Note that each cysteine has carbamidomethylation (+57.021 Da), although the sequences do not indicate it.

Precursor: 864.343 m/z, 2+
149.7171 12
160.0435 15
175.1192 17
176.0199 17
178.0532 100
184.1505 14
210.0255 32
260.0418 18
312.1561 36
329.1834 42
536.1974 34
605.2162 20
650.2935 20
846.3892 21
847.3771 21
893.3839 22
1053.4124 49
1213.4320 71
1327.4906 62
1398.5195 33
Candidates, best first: {"VTEANCCENSEQMR": "99%"}
Chemical formula: C64H106N22O28S3; Matched intensity: 47%; Backbone bonds with an ion: 7 of 13; Species: Mus musculus; Neutral mass: 1726.671 Da; Stretches of unproven order: V1-E3, E8-N9, S10-M13
Peak annotations:
- 1213.4320: y9
- 1327.4906: y10
- 1053.4124: y8
- 312.1561: b3-H2O
- 1398.5195: y11
- 893.3839: y7
- 650.2935: y5
- 175.1192: y1

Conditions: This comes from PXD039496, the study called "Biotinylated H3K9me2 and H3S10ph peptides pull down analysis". Sample species: Mus musculus. Mouse spermatogonial stem cells were differentiated in vitro for 48 h by co-culture with testicular somatic cells, and lysates were used for pull-down with biotinylated histone H3 peptides. Unmodified H3, H3K9me2 and H3S10ph peptide baits (three replicates each) were compared to identify modification-specific binding proteins. Conditions of this sample: strain: EGFP-SSC cell line; material: spermatogonial stem cell lysate; treatment: H3K9me2 peptide bait; time: 48 h differentiation co-culture; extract: biotin-streptavidin peptide pull-down, on-bead digest. Proteolysis was carried out with trypsin. Data acquired on Orbitrap Fusion Lumos. Fragments with a clear isotope pattern were recalculated as singly charged ions.